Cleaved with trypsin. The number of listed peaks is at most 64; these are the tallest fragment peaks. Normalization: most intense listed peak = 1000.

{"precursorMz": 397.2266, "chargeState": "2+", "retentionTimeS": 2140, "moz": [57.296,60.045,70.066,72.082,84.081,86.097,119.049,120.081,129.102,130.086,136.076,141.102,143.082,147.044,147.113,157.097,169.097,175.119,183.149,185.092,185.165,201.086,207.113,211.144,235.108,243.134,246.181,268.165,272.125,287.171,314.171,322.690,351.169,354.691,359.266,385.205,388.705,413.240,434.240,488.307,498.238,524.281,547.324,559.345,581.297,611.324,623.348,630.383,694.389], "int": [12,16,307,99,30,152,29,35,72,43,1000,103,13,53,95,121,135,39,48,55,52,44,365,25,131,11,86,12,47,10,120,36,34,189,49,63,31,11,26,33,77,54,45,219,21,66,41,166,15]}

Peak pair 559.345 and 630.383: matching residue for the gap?
Observed 71.038, residue mass 71.037, matched to alanine (A).

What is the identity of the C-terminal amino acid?
It is lysine (K).

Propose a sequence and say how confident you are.
YAAELVK
Estimated confidence: near certain, 99%

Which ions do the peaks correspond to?
y1: 147.113
y2: 246.181
y3: 359.266
y4: 488.307
y5: 559.345
y6: 630.383
b2: 235.108
y1-H2O: 129.102
y1-NH3: 130.086
a2: 207.113
int. AA: 143.082
int. AE: 201.086
int. EL: 243.134
int. AAE: 272.125
int. AEL: 314.171
int. AELV: 413.240
Imm-V: 72.082
Imm-K-NH3: 84.081
Imm-L/I: 86.097
Imm-Y: 136.076